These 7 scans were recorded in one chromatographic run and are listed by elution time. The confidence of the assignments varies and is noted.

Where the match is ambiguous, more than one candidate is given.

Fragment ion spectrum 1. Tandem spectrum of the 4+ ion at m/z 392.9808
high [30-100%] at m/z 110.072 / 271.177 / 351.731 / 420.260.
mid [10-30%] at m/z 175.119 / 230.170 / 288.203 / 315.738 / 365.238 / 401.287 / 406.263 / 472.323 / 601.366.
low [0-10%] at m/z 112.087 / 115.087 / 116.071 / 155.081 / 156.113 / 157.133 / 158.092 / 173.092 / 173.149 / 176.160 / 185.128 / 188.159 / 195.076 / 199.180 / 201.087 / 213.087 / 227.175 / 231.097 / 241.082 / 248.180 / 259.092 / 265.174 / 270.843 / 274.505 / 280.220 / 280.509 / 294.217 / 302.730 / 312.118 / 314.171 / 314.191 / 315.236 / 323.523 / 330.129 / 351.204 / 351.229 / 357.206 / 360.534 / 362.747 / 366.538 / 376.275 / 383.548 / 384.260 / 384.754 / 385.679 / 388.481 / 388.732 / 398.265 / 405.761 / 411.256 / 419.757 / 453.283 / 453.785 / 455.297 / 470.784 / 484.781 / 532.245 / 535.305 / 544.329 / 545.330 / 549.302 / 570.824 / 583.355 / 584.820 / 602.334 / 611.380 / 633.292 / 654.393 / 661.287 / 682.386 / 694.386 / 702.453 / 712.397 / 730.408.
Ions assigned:
ion	m/z
y1+	175.119
y2+	288.203
y3+	401.287
y4+	472.323
y5+	601.366
y6+	730.408
b1++	294.217
b2+	702.453
b2++	351.731
b3++	420.260
b3+++	280.509
b4++	484.781
b4+++	323.523
b5++	549.302
b5+++	366.538
b6++	584.820
y1-NH3+	158.092
y2-NH3+	271.177
y3-NH3+	384.260
y4-NH3+	455.297
y5-H2O+	583.355
y6-H2O+	712.397
b3-H2O++	411.256
precursor-H2O++++	388.481
int AL-CO	157.133
int EA-CO	173.092
int AL	185.128
int LI-CO	199.180
int EA	201.087
int LI	227.175
int EE-CO	231.097
int EE-H2O	241.082
int EE	259.092
int EEA-H2O	312.118
int EAL	314.171
int EEA	330.129
imm H	110.072
imm R-NH3	112.087
cleaved tag	230.170
precursor-H2O++++ isotope	388.732
First choice: (tmt)-K(tmt)DHEEALIR
Probability: 0.99
Mods: a TMT 6/10/11-plex tag on the N-terminus and a TMT 6/10/11-plex tag on K1
Explained intensity: 75%
Neutral mass: 1567.894 Da

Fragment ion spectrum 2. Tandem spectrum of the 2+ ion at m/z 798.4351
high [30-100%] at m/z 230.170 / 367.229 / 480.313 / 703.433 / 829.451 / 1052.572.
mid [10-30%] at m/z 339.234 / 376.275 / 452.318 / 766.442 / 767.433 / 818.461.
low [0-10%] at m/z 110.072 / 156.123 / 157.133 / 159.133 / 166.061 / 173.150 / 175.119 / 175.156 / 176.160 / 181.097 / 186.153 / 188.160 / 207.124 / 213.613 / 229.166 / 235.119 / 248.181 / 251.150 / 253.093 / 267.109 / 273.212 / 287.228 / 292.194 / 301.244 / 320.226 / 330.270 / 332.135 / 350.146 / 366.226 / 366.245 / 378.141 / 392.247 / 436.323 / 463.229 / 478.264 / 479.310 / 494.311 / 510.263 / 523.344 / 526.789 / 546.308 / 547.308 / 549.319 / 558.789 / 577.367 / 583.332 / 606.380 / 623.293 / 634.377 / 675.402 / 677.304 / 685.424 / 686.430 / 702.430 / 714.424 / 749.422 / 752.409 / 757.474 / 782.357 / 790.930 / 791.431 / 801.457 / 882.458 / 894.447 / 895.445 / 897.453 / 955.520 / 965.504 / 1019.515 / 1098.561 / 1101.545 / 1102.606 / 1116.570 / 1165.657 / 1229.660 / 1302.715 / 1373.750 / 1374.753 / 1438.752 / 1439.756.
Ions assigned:
ion	m/z
y1+	376.275
y2+	523.344
y4+	767.433
y5+	882.458
y6+	1019.515
y6++	510.263
y7+	1116.570
y7++	558.789
y8+	1229.660
b1+	367.229
b2+	480.313
b3+	577.367
b4+	714.424
b5+	829.451
y3-CH4SO+	606.380
y4-CH4SO+	703.433
y4-H2O+	749.422
y5-CH4SO+	818.461
y6-CH4SO+	955.520
y6-CH4SO++	478.264
y7-CH4SO+	1052.572
y7-H2O+	1098.561
y7-CH4SO++	526.789
y8-CH4SO+	1165.657
a1+	339.234
a2+	452.318
a4+	686.430
a5+	801.457
precursor-CH4SO++	766.442
int PH-CO	207.124
int PH	235.119
int HD	253.093
int PHD	350.146
int LPHD	463.229
imm H	110.072
cleaved tag	230.170
First choice: (tmt)-HLPHDPM(ox)FK(tmt)
Probability: 0.99
Mods: a TMT 6/10/11-plex tag on the N-terminus, oxidation on M7 and a TMT 6/10/11-plex tag on K9
Explained intensity: 83%
Neutral mass: 1594.856 Da

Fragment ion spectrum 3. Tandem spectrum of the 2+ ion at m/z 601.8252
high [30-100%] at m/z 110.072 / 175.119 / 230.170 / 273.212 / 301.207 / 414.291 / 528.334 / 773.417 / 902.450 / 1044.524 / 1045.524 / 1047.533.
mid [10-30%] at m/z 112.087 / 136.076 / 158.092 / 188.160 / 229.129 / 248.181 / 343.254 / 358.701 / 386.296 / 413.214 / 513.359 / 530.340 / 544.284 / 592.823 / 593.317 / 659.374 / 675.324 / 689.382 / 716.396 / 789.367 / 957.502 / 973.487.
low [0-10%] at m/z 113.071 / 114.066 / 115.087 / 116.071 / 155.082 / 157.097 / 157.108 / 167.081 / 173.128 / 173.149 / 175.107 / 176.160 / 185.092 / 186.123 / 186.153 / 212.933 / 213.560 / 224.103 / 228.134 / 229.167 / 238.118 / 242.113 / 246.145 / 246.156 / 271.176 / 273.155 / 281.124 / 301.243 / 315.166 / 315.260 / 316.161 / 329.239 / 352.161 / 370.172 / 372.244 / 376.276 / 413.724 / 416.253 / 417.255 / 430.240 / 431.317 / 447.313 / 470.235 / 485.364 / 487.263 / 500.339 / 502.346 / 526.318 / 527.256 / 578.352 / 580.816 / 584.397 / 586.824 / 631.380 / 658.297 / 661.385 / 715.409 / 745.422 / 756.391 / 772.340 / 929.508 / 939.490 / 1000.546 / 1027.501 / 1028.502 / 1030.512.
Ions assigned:
ion	m/z
y1+	175.119
y2+	246.156
y4+	430.240
y5+	487.263
y6+	544.284
y7+	675.324
y8+	789.367
y9+	902.450
b1+	301.207
b2+	414.291
b3+	528.334
b4+	659.374
b5+	716.396
b6+	773.417
b8+	957.502
y1-H2O+	157.108
y1-NH3+	158.092
y2-NH3+	229.129
y3-NH3+	316.161
y4-NH3+	413.214
y5-NH3+	470.235
y6-NH3+	527.256
y7-NH3+	658.297
y8-NH3+	772.340
b6-NH3+	756.391
b8-H2O+	939.490
a1+	273.212
a2+	386.296
a3+	500.339
a4+	631.380
a6+	745.422
a8+	929.508
precursor-H2O++	592.823
precursor-NH3++	593.317
int GP	155.082
int PS-CO	157.097
int PS-H2O	167.081
int PS	185.092
int GPS-H2O	224.103
int LN	228.134
int GPS	242.113
imm R-NH3	112.087
cleaved tag	230.170
First choice: (tmt)-ALNMGGPSAR
Probability: 0.99
Mods: a TMT 6/10/11-plex tag on the N-terminus
Explained intensity: 57%
Neutral mass: 1201.636 Da

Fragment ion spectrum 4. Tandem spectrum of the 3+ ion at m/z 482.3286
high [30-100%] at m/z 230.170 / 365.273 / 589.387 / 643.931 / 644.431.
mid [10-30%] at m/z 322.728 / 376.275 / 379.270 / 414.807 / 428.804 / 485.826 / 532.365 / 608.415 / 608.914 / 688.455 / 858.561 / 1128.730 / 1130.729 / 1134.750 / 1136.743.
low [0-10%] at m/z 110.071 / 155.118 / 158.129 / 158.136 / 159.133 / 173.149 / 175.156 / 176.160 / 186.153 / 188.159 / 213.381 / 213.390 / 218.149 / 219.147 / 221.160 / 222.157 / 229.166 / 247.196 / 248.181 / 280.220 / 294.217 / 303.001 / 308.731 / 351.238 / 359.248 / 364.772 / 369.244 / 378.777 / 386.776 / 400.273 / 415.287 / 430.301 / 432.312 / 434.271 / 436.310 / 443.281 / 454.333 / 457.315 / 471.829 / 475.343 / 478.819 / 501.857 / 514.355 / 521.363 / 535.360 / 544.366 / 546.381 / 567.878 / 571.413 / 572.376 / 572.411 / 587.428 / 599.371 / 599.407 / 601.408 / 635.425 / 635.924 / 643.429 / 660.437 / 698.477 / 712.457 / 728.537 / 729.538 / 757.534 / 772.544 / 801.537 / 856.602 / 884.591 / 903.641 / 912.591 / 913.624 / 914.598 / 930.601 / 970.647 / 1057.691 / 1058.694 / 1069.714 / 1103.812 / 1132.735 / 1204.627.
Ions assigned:
ion	m/z
y1+	376.275
y2+	475.343
y3+	532.365
y4+	589.387
y5+	688.455
y6+	801.537
y7+	858.561
b1+	587.428
b1++	294.217
b2++	322.728
b3+	757.534
b3++	379.270
b4+	856.602
b4++	428.804
b5+	913.624
b5++	457.315
b6+	970.647
b6++	485.826
b7+	1069.714
b7++	535.360
y1-NH3+	359.248
y3-H2O+	514.355
a3+	729.538
cleaved tag	230.170
First choice: (tmt)-K(tmt)GIVGGVK(tmt)
Probability: 0.99
Mods: a TMT 6/10/11-plex tag on the N-terminus, a TMT 6/10/11-plex tag on K1 and a TMT 6/10/11-plex tag on K8
Explained intensity: 35%
Neutral mass: 1443.964 Da

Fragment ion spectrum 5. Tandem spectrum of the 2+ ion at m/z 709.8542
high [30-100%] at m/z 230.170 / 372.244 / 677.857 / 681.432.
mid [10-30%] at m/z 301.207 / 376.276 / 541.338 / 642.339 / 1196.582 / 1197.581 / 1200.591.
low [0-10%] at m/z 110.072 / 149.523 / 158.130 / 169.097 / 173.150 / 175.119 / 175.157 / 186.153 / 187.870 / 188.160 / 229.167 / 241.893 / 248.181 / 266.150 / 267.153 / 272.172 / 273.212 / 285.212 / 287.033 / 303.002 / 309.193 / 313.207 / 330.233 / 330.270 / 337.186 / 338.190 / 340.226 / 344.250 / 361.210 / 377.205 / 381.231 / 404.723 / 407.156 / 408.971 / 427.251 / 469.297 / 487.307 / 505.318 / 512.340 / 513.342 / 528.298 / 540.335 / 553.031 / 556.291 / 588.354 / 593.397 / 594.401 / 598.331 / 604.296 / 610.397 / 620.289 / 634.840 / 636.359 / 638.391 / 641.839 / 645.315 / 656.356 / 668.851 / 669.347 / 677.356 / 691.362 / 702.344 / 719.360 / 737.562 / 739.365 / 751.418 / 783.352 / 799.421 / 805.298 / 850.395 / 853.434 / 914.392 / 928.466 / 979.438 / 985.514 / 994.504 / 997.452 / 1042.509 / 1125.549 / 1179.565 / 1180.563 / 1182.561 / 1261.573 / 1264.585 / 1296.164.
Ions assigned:
ion	m/z
y1+	376.276
y2+	505.318
y3+	636.359
y4+	799.421
y5+	928.466
y6+	1042.509
b1+	377.205
b3+	620.289
b4+	783.352
b5+	914.392
y2-H2O+	487.307
b2-CH4SO+	427.251
b3-CH4SO+	556.291
b4-CH4SO+	719.360
b5-CH4SO+	850.395
b6-CH4SO+	979.438
precursor-CH4SO++	677.857
cleaved tag	230.170
First choice: (tmt)-M(ox)NEYMEK(tmt)
Probability: 0.90
Mods: a TMT 6/10/11-plex tag on the N-terminus, oxidation on M1 and a TMT 6/10/11-plex tag on K7
Explained intensity: 39%
Neutral mass: 1417.694 Da

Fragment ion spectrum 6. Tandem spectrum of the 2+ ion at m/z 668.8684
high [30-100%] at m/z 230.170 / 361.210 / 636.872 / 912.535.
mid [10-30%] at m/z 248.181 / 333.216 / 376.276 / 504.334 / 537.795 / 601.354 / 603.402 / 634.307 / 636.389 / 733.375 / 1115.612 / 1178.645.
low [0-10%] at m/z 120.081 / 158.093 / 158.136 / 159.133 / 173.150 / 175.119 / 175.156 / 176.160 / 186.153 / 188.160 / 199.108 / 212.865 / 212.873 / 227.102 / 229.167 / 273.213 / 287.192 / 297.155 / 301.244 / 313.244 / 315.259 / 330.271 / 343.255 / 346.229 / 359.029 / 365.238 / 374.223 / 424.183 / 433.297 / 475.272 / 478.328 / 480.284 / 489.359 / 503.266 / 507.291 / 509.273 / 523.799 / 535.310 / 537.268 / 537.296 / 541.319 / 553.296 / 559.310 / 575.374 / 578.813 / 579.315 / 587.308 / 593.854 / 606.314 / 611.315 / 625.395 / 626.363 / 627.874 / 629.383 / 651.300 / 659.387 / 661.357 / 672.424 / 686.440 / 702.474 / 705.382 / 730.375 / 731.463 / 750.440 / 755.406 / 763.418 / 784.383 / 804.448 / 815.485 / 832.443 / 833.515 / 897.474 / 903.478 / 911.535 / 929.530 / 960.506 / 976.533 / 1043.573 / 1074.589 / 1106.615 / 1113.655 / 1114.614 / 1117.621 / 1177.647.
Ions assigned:
ion	m/z
y1+	376.276
y2+	489.359
y3+	603.402
y4+	750.440
y6+	976.533
b1+	361.210
b3+	587.308
y4-CH4SO+	686.440
y5-CH4SO+	815.485
y6-CH4SO+	912.535
b5-CH4SO+	784.383
b6-CH4SO+	897.474
a1+	333.216
a3+	559.310
precursor-CH4SO++	636.872
cleaved tag	230.170
First choice: (tmt)-MPEM(ox)NLK(tmt)
Probability: 0.50
Close rivals: (tmt)-MPEM(ox)NIK(tmt) (prob. 0.50)
I/L variants: identical fragment masses.
Neutral mass: 1335.722 Da
Probably mixed in: (tmt)-GSEMVVAGK(tmt), 2+, precursor 668.38. Ions: b2+ 374.223, y2+ 433.297, b3+ 503.266, y3+ 504.334, b4+ 634.307, y5+ 702.474, b5+ 733.375, b6+ 832.443, y6+ 833.515, b7+ 903.478, b8+ 960.506

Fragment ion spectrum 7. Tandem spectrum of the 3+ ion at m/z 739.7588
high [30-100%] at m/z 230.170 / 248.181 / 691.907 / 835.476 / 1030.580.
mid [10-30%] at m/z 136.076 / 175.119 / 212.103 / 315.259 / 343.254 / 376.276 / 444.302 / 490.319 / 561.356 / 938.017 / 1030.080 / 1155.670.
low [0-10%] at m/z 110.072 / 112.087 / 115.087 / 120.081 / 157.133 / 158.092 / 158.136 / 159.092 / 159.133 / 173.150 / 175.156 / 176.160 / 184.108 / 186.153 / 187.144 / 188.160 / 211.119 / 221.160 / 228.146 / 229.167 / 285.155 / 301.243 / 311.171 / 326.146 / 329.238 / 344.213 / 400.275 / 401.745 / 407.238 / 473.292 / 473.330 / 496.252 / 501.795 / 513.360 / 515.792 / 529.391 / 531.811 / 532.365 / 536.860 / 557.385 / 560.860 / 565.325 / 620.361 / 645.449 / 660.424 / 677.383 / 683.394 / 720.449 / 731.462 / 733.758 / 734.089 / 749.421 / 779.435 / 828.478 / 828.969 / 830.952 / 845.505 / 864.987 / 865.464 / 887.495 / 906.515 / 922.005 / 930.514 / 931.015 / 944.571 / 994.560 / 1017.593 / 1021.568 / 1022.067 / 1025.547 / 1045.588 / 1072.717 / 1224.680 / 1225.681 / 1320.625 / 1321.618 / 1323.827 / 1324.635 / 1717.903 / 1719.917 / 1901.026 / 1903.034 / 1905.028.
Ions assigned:
ion	m/z
y1+	376.276
y2+	490.319
y3+	561.356
y4+	660.424
y5+	731.462
y6+	845.505
y7+	944.571
y9+	1155.670
y11++	691.907
y12++	749.421
y13++	830.952
y14++	887.495
y15++	938.017
b1+	343.254
b2+	444.302
b3+	557.385
b4+	720.449
b5+	835.476
b6+	906.515
b7++	531.811
b12++	779.435
b13++	828.969
y2-NH3+	473.292
y6-NH3+	828.478
y11-NH3++	683.394
b7-NH3+	1045.588
a1+	315.259
a3+	529.391
precursor-H2O+++	733.758
precursor-NH3+++	734.089
int PN-CO	184.108
int PN	212.103
int AR	228.146
int VNA	285.155
int PNV	311.171
int PNVNA	496.252
imm R-NH3	112.087
imm Y	136.076
cleaved tag	230.170
First choice: (tmt)-LTIYDARPNVNAVANK(tmt)
Probability: 0.99
Mods: a TMT 6/10/11-plex tag on the N-terminus and a TMT 6/10/11-plex tag on K16
Explained intensity: 60%
Neutral mass: 2216.255 Da

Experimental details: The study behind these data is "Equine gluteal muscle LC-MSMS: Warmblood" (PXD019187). In terms of species, the sample is from Equus caballus. Recorded for this sample: strain: Warmblood; material: gluteus medius muscle; mixed groups: myofibrillar myopathy and control horses in one TMT10 set; extract: RIPA buffer protein extract, tryptic peptides. Digestion protease: trypsin. Instrument for these spectra: Q Exactive HF.